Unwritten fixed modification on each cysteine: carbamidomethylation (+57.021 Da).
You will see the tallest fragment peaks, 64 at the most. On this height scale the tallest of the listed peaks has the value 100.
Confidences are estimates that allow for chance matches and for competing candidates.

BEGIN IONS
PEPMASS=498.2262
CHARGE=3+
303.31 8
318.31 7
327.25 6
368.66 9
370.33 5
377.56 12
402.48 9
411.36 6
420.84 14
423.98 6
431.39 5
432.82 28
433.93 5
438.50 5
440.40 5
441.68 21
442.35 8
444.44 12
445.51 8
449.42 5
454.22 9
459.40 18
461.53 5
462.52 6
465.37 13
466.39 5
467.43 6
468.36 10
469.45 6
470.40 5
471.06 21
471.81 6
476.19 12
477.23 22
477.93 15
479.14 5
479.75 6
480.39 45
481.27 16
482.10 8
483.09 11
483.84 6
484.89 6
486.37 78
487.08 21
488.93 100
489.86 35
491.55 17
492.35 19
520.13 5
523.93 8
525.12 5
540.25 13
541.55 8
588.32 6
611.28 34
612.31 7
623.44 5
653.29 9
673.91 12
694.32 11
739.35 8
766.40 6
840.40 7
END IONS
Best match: KM[+15.9949]M[+15.9949]TETQAEYTK
Estimated confidence: secure
Modifications: oxidation on M2 and oxidation on M3
Molecular formula: C61H101N15O24S2
Precursor error: -1.2 ppm
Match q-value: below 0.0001
Neutral mass: 1491.657 Da
Order taken from the database: K1-E5, T11-K12
Matched peaks:
368.66,b6-18^2
370.33,y6^2
377.56,b6^2
411.36,y3
420.84,y7^2
432.82,b7-18^2
441.68,b7^2
468.36,b8-18^2
477.23,b8^2
492.35,precursor-18^3
540.25,y4
611.28,y5
612.31,y5 iso1
623.44,b10^2
653.29,b5
673.91,b11^2 or y11-18^2
739.35,y6
840.40,y7

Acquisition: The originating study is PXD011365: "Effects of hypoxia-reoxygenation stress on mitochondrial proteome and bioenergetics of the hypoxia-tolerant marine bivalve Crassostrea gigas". Species: Magallana gigas. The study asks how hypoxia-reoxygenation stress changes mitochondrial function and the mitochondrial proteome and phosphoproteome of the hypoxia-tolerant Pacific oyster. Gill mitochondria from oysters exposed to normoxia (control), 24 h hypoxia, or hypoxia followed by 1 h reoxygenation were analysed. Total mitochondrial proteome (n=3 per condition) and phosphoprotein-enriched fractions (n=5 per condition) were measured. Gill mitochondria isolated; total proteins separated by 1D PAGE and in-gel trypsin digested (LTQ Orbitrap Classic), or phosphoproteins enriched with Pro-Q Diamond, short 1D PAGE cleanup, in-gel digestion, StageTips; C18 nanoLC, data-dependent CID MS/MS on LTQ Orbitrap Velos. Conditions of this sample: material: gill mitochondria; extract: phosphoprotein-enriched mitochondrial proteins. Peptides were produced with trypsin as the protease. Fragments were measured at unit resolution, so match them within 0.5 m/z.